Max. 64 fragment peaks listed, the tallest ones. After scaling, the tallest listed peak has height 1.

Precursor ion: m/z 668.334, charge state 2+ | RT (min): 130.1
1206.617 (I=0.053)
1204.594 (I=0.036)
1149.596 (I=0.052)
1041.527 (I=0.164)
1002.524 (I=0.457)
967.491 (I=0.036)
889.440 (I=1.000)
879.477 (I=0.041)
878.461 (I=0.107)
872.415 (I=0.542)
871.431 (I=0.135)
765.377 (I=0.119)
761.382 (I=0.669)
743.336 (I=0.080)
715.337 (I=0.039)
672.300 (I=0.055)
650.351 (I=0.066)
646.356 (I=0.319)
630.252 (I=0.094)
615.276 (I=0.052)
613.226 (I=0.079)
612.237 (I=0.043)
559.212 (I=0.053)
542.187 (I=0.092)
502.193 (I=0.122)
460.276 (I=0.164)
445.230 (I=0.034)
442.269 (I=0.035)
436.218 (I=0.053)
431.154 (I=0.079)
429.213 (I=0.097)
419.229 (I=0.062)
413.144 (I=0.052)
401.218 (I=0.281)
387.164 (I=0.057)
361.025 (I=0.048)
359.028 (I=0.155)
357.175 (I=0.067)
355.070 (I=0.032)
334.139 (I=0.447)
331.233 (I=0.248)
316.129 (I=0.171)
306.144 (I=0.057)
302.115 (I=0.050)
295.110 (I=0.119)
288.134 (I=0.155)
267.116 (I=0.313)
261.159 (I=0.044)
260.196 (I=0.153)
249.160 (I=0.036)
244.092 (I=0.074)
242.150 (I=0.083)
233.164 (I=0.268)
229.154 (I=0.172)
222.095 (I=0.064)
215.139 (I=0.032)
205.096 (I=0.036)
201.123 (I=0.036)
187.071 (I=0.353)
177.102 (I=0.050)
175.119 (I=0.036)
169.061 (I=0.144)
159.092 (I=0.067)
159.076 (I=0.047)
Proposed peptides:
1. EGFIQDWEALK (0.99)
Calculated monoisotopic mass: 1334.6507 Da; Cleavages seen: 9 of 10; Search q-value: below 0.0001; Protein match: Small ribosomal subunit protein uS8 (rpsH, O67566); Precursor neutral mass: 1334.653 Da; Residues the ladder does not order: L10-K11
Ion assignments: 889.440: y7 | 761.382: y6 | 872.415: y7-NH3 | 1002.524: y8 | 334.139: b3 | 187.071: b2 | 646.356: y5 | 233.164: int(FI-CO) | 331.233: y3 | 316.129: b3-H2O | 460.276: y4 | 260.196: y2 | 169.061: b2-H2O | 871.431: y7-H2O | 502.193: int(DWEA) | 429.213: b4-H2O | 242.150: int(IQ) | 431.154: int(DWE) | 244.092: int(QD) | 357.175: int(IQD) | 159.092: imm(W) | 306.144: a3 | 387.164: int(WEA) | 672.300: b6-H2O | 436.218: y7-H2O²⁺ | 559.212: int(QDWE) | 1206.617: y10 | 1149.596: y9 | 413.144: int(DWE-H2O) | 302.115: int(DW) | 177.102: int(GF-CO) | 159.076: a2 | 261.159: int(FI) | 205.096: int(GF) | 442.269: y4-H2O

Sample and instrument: The sample derives from Aquifex aeolicus. Conditions of this sample: strain: VF5; material: cells; medium: SME mineral medium with thiosulfate under H2/CO2; time: late exponential phase; extract: total protein extract (5% SDS), S-Trap digestion. The proteins underwent trypsin digestion. Run on Q Exactive, fragmented with HCD.